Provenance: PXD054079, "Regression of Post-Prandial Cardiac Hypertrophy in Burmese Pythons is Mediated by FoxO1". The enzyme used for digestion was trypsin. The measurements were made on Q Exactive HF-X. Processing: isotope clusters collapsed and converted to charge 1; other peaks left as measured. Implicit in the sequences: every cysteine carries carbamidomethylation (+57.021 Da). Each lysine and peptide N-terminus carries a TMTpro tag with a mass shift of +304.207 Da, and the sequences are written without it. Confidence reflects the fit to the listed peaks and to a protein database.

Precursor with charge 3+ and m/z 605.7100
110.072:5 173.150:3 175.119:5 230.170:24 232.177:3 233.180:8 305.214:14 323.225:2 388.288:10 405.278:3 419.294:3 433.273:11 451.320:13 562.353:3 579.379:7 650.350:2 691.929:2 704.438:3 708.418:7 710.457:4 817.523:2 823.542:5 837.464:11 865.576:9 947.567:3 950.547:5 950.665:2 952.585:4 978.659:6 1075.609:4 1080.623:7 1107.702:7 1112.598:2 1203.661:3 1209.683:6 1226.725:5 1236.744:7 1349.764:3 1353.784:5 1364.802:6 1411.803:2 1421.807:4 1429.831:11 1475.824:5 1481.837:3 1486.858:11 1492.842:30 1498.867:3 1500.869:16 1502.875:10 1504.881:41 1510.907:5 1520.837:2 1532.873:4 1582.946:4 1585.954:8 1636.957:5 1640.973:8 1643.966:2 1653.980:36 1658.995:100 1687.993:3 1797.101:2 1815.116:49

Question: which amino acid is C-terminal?
The residue is lysine (K).

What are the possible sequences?
  QKIEEQK	very high

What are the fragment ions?
1815.116 → prec
305.214 → intact tag
451.320 → y1
433.273 → b1
837.464 → y4
865.576 → b2
1107.702 → b4
708.418 → y3
579.379 → y2
1236.744 → b5
1364.802 → b6
978.659 → b3
950.547 → y5
405.278 → a1
562.353 → y2-17
950.665 → a3
691.929 → y6(2+)

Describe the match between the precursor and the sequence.
Compared with the calculated m/z (605.7101), the error amounts to -0.1 ppm.

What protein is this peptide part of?
Kinesin-like protein KIF7 (KIF7, A0A9F2WK15), residues 936 to 942; number of other genes with the same peptide: 2.